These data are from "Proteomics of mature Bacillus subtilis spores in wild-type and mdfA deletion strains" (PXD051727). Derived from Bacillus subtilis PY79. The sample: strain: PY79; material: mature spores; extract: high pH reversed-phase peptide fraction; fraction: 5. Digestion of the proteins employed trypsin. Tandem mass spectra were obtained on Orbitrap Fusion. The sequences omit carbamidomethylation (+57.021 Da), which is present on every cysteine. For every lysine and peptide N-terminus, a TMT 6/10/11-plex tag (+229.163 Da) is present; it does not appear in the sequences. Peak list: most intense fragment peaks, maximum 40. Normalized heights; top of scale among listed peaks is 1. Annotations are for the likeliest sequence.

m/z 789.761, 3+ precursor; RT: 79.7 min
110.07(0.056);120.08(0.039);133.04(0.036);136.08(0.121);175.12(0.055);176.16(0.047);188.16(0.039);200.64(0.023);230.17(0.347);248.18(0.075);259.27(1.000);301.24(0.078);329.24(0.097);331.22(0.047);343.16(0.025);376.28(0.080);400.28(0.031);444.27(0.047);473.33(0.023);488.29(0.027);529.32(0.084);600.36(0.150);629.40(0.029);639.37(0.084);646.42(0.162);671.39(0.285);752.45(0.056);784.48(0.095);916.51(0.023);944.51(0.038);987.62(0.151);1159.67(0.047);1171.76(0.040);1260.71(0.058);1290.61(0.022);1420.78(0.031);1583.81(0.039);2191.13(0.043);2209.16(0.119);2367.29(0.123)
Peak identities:
y1 175.12
y3 646.42
y6 987.62
y8 1159.67
y9 1260.71
y11 1583.81
b1 329.24
b2 400.28
b3 529.32
b4 600.36
b5 671.39
b6 784.48
b7 944.51
y3-NH3 629.40
a1 301.24
a7 916.51
precursor 2367.29
internal-AEAA 343.16
imm(C(cam)) 133.04
imm(Y) 136.08
intact tag 230.17
Leading candidate: VAEAAICYTGDILDKNR, 0.99
Elemental formula: C97[13C]8H173N25[15N]2O32S; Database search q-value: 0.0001; Protein match: Pyruvate carboxylase (pyc, Q9KWU4); Residues: 670-686; Species: Bacillus subtilis; Observed mass: 2366.261 Da; Residues whose order the peaks leave open: G10-D11, I12-D14, K15-N16